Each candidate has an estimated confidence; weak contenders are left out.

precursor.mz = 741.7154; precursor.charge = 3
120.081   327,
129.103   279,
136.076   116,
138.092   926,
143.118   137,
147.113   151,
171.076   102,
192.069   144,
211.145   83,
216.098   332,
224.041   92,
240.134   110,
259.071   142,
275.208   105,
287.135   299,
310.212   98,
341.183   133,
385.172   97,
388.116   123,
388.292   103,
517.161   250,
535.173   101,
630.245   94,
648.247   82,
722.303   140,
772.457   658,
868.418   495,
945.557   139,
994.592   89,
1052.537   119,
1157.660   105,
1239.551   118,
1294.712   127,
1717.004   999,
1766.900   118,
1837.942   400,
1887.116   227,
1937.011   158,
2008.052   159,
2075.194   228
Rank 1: TNAVAVEDLREVDQYM(+15.99)LIK 90%
PTMs: oxidation on M16 | Molecular formula: C96H159N25O33S | Bond coverage: 5 of 18 | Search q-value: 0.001 | Source protein: Isoleucine--tRNA ligase (ileS, Q45477) | Location: 665-683 | Species: Bacillus subtilis
What each peak is:
m/z 1837.942: y15
m/z 216.098: b2
m/z 287.135: b3
m/z 129.103: y1-H2O
m/z 2008.052: y17
m/z 1937.011: y16
m/z 147.113: y1
m/z 1052.537: b10-NH3
m/z 1766.900: y14
m/z 136.076: immonium Y

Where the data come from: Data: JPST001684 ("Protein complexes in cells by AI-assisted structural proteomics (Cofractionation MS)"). Organism(s): Bacillus subtilis subsp. subtilis str. 168. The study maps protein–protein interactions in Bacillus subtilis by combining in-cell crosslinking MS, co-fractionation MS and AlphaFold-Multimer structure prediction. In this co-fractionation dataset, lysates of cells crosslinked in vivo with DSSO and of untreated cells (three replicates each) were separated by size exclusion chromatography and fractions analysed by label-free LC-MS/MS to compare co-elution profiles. Protein cleavage by trypsin. Run on Q Exactive.